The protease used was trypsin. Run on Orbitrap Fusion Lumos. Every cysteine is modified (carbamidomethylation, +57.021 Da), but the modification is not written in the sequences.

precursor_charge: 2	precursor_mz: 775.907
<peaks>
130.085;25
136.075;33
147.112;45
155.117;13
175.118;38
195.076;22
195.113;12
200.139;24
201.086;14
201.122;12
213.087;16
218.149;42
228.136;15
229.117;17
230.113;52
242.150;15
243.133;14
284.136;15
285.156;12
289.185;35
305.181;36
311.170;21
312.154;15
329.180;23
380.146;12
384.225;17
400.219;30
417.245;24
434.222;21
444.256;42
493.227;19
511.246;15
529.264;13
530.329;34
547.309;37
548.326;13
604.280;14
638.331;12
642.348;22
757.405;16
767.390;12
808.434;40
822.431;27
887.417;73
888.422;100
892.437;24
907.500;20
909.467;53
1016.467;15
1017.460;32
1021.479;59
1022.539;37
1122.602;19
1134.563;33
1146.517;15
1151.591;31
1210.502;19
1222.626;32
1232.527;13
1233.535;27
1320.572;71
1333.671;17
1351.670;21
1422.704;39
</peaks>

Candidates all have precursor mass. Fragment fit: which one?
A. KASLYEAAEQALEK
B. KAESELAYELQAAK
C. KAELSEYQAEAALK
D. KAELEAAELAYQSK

Candidate B: KAESELAYELQAAK. In terms of matched b and y ions, the counts are 5 for A, 16 for B, 6 for C and 8 for D.

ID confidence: secure
Peaks accounted for:
- 130.09: y1-NH3
- 136.08: imm. Y
- 147.11: y1
- 200.14: b2
- 201.12: y2-NH3
- 218.15: y2
- 289.19: y3
- 311.17: b3-H2O
- 312.15: b3-NH3
- 329.18: b3
- 384.23: LQAA internal
- 400.22: y4-NH3
- 417.25: y4
- 511.25: b9^2+
- 530.33: y5
- 642.35: y6-NH3
- 767.39: precursor-NH3^2+
- 822.43: y7
- 892.44: b8
- 1021.48: b9
- 1134.56: b10
- 1222.63: y11
- 1333.67: b12
- 1351.67: y12
- 1422.70: y13